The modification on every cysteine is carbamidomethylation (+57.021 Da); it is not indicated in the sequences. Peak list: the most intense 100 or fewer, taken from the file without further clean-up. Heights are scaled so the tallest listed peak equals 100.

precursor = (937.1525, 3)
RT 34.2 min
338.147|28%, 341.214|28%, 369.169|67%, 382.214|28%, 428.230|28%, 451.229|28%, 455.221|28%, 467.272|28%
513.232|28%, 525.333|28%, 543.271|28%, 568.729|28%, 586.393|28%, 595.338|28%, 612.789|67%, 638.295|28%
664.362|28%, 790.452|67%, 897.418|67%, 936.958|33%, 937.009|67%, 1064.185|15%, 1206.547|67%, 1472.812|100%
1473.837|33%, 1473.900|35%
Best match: HAEILSMDPETIPLFAIQDVEANKK (prob. 60%)
Peak labels: b(3) at 338.15; b(4) at 451.23; b(11)++ at 612.79; b(8) at 897.42; b(11)-H2O at 1206.55; y(13) at 1472.81

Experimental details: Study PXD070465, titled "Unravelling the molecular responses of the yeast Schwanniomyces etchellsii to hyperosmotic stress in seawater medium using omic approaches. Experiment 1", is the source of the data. Recorded for this sample: organism: Schwanniomyces etchellsii; strain: CECT 11406; material: yeast cells. The protease here was trypsin. Spectrometer: TripleTOF 6600+.